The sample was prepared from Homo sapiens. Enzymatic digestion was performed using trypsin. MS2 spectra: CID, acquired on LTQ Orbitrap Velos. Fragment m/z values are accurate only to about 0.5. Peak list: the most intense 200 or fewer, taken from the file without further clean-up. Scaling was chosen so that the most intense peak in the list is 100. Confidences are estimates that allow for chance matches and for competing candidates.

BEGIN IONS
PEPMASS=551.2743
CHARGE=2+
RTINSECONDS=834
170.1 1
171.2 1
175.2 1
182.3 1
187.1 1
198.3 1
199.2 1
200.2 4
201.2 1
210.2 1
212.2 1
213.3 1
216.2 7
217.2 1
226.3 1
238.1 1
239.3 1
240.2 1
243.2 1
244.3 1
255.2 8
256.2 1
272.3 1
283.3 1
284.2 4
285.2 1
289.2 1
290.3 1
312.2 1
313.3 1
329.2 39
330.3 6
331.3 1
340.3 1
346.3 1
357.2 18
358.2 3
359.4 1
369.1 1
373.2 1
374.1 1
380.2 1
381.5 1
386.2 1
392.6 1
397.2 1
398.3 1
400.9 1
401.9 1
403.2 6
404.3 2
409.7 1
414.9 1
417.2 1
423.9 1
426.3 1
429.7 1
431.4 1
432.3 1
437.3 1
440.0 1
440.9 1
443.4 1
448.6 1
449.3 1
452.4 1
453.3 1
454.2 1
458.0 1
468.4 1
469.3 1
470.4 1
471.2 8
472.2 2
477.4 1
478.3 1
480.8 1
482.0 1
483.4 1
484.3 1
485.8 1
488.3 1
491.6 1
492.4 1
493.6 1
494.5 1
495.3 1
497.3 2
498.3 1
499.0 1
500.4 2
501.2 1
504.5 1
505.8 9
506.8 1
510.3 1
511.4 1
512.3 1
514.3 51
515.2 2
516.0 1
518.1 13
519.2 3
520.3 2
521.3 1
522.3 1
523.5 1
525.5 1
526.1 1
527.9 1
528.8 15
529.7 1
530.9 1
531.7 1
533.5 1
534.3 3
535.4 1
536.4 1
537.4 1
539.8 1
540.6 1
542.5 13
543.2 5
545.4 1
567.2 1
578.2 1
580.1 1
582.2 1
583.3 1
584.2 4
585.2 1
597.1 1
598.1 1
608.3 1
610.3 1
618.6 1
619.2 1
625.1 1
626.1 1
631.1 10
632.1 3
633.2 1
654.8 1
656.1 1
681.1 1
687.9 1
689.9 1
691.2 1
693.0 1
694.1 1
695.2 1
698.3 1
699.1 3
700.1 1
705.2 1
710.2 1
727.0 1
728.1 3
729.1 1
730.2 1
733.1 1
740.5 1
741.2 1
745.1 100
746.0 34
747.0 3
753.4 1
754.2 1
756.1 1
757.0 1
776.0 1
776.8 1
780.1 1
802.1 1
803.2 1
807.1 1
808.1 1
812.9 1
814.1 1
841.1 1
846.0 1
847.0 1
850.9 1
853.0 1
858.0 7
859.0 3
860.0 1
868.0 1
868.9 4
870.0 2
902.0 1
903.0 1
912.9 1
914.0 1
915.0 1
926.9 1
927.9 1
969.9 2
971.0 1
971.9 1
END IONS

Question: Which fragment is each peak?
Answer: y3 +NNR (403.2); y4 +D (518.1); y5 +L (631.1); y6 +N (745.1); b2 +(+57.02)-WI (357.2); b3 +N (471.2); b4 +L (584.2); b5 +D (699.1); a1 (216.2); a2 (329.2); b2 13C (358.2); y3 13C (404.3); b3 13C (472.2); y4 13C (519.2); b4 13C (585.2); y5 13C (632.1); b5 13C (700.1); y6 13C (746.0)

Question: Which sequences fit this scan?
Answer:
1. (+57.02)-WINLDNNR [good]

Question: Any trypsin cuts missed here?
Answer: No site was missed.

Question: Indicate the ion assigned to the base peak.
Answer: m/z 745.1: y6, the last 6 residues (NLDNNR), charge 1+.

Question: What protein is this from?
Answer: Prolargin (PRELP, P51888), residues 130 to 137.